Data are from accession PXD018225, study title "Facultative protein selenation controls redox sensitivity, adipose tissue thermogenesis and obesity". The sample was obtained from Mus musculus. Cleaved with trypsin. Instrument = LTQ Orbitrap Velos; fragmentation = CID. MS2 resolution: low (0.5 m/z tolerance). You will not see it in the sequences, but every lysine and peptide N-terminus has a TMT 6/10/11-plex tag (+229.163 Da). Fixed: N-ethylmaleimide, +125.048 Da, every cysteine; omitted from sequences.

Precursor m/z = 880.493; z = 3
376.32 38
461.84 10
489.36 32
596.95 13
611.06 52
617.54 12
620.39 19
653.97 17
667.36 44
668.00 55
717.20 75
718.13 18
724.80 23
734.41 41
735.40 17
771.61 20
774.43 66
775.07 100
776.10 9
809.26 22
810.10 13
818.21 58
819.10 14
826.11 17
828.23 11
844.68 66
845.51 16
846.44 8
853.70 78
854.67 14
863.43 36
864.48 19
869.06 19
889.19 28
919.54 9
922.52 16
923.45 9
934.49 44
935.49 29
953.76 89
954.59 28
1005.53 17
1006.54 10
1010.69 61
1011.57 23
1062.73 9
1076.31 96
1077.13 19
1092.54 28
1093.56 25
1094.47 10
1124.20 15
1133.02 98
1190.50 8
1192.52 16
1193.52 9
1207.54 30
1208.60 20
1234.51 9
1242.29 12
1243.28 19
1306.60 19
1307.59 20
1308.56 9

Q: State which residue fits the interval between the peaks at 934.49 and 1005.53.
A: Here the gap is 71.04, a match for alanine (A) with its residue mass of 71.04.

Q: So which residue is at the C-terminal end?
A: Lysine [K].

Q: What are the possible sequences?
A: KMGFPSNIVDSAAENMIK, almost certain, 99%

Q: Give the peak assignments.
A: 376.32 = y1 | 489.36 = y2 | 620.39 = y3 | 734.41 = y4 | 863.43 = y5 | 934.49 = y6 | 1005.53 = y7 | 1092.54 = y8 | 1207.54 = y9 | 1306.60 = y10 | 653.97 = y10^2 | 922.52 = b4 | 461.84 = b4^2 | 611.06 = b7^2 | 667.36 = b8^2 | 717.20 = b9^2 | 774.43 = b10^2 | 818.21 = b11^2 | 853.70 = b12^2 | 889.19 = b13^2 | 953.76 = b14^2 | 1010.69 = b15^2 | 1076.31 = b16^2 | 1133.02 = b17^2 | 735.40 = y4 13C | 864.48 = y5 13C | 923.45 = b4 13C | 935.49 = y6 13C | 1006.54 = y7 13C | 1208.60 = y9 13C